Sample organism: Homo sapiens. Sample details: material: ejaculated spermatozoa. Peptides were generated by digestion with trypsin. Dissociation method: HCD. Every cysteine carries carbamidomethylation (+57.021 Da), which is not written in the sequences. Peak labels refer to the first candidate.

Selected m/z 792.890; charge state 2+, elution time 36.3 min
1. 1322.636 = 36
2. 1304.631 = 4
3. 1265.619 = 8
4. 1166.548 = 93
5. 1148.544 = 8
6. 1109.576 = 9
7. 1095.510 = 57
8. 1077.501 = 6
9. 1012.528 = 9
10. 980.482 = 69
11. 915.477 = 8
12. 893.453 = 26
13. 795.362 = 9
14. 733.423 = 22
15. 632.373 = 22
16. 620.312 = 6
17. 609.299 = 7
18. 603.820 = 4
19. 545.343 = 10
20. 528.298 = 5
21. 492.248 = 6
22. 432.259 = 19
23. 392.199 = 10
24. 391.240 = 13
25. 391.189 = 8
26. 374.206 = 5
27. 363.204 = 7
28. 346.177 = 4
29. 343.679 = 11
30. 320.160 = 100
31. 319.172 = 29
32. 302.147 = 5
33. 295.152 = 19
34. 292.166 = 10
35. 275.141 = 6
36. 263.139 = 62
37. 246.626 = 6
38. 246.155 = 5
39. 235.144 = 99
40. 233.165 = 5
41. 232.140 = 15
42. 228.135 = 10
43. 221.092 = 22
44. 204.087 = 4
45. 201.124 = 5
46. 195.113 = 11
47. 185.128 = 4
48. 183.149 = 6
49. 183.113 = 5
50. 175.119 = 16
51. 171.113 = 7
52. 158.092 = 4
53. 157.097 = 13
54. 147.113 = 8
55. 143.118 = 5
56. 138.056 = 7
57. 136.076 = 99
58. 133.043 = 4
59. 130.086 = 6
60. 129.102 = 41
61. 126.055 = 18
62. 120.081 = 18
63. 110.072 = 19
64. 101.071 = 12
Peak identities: 175.119 y1 +R; 232.140 y2 +G; 319.172 y3 +S; 432.259 y4 +L; 545.343 y5 +L; 632.373 y6 +S; 733.423 y7 +T; 893.453 y8 +C; 980.482 y9 +S; 1095.510 y10 +D; 1166.548 y11 +A; 1265.619 y12 +V; 1322.636 y13 +G; 263.139 b2 +VY; 320.160 b3 +G; 158.092 y1-NH3; 1077.501 y10-H2O; 1148.544 y11-H2O; 1304.631 y13-H2O; 302.147 b3-H2O; 235.144 a2; 292.166 a3; 129.102 int(GV-CO); 143.118 int(VA-CO); 157.097 int(GV); 171.113 int(VA); 183.113 int(SL-H2O); 201.124 int(SL); 221.092 int(YG); 228.135 int(GVA); 133.043 imm C(cam); 136.076 imm Y
Rank 1: VYGVADSCTSLLSGR
Match confidence: 99%
PTMs: only the fixed ones
Calculated monoisotopic mass: 1583.7614 Da
Source protein: Potassium channel subfamily U member 1 (KCNU1, A8MYU2)
Residues whose order the peaks leave open: V1-Y2